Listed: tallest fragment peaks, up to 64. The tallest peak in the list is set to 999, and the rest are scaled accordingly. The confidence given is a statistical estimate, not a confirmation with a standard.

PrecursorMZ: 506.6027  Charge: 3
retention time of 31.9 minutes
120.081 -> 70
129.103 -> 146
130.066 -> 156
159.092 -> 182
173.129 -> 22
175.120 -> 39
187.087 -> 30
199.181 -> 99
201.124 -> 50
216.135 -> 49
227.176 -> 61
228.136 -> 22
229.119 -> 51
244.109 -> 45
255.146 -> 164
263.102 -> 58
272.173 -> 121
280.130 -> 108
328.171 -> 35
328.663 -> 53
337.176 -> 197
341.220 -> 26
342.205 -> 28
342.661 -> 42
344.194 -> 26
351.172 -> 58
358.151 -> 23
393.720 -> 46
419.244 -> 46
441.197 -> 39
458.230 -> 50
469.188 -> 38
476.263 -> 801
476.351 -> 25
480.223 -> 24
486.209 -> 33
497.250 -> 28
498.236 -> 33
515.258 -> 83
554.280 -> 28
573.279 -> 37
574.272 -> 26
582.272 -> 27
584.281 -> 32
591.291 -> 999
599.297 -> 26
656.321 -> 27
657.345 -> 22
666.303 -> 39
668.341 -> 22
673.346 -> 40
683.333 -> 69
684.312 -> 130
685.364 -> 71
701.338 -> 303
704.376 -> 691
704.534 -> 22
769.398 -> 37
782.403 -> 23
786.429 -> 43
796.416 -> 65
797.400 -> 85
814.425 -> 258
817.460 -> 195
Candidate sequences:
#1 SKGANGWLLDGFPR	confident
PTMs: none | Formula: C69H104N20O19 | Theoretical neutral mass: 1516.7787 Da | Error: +5.0 ppm | Share of listed intensity explained: 77% | Backbone bonds with an ion: 10 of 13 | Organism: Nitratidesulfovibrio vulgaris | Order not fixed by the main ion series: S1-K2, G3-A4, N5-G6
Identified fragments:
m/z 175.120: y1
m/z 272.173: y2
m/z 419.244: y3
m/z 476.263: y4
m/z 591.291: y5
m/z 704.376: y6
m/z 817.460: y7
m/z 216.135: b2
m/z 344.194: b4
m/z 515.258: b6
m/z 701.338: b7
m/z 351.172: b7^2
m/z 814.425: b8
m/z 573.279: y5-18
m/z 255.146: b3-18
m/z 497.250: b6-18
m/z 498.236: b6-17
m/z 683.333: b7-18
m/z 684.312: b7-17
m/z 342.661: b7-17^2
m/z 796.416: b8-18
m/z 797.400: b8-17
m/z 673.346: a7
m/z 786.429: a8
m/z 199.181: internal-LL-28
m/z 201.124: internal-LD-28
m/z 227.176: internal-LL
m/z 229.119: internal-LD
m/z 244.109: internal-GW
m/z 342.205: internal-LLD
m/z 358.151: internal-NGW
m/z 120.081: imm(F)
m/z 159.092: imm(W)

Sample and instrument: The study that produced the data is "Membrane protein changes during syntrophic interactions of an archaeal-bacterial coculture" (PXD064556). The study's record names Nitratidesulfovibrio vulgaris str. Hildenborough and Methanococcus maripaludis S2. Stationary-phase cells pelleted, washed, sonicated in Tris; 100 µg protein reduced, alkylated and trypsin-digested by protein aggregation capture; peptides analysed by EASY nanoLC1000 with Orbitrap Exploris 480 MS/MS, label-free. Experimental condition: material: whole cells; medium: CCMA medium, anaerobic, 37 °C; time: stationary phase. Proteins were subjected to digestion with trypsin. Tandem mass spectra were obtained on Orbitrap Exploris 480 by means of HCD fragmentation.